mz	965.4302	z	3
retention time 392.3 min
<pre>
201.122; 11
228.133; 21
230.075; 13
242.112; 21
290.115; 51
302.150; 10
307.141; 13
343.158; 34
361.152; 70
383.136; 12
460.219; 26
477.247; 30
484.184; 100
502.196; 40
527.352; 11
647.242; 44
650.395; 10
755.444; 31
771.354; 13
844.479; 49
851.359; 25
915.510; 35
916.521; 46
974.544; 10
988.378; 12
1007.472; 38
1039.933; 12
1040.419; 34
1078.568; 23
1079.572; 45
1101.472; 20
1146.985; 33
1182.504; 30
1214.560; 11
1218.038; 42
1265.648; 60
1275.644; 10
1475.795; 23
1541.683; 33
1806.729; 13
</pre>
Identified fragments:
ion	m/z
y4	477.247
y10	1007.472
y19++	1039.933
y21++	1146.985
y22++	1182.504
y23++	1218.038
b3	290.115
b4	361.152
b5	460.219
int. MAV	302.150
int. IND	343.158
Sequence: TGMAVAATLC[Carbamidomethyl]INDEGDMHGVSTADC[Carbamidomethyl]AVK
Reliability: strong
Modified residues: carbamidomethylation on C10 and carbamidomethylation on C25
Elemental formula: C116H192N34O44S4
Calculated monoisotopic mass: 2893.2715 Da
Mass error: -0.9 ppm
Matched intensity: 32%
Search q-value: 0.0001
Protein match: Hcy-binding domain-containing protein (TRIADDRAFT_63716, B3RR62)
Neutral mass: 2893.269 Da
Residues the ladder does not order: T1-M3, T8-L9, C10-H18, G19-D24, C25-K28

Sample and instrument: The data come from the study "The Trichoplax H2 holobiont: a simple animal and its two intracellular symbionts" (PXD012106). Species of origin: Trichoplax sp. H2. The sample: material: whole animals. The proteins were cleaved with trypsin. Acquisition details: instrument Q Exactive, fragmentation HCD.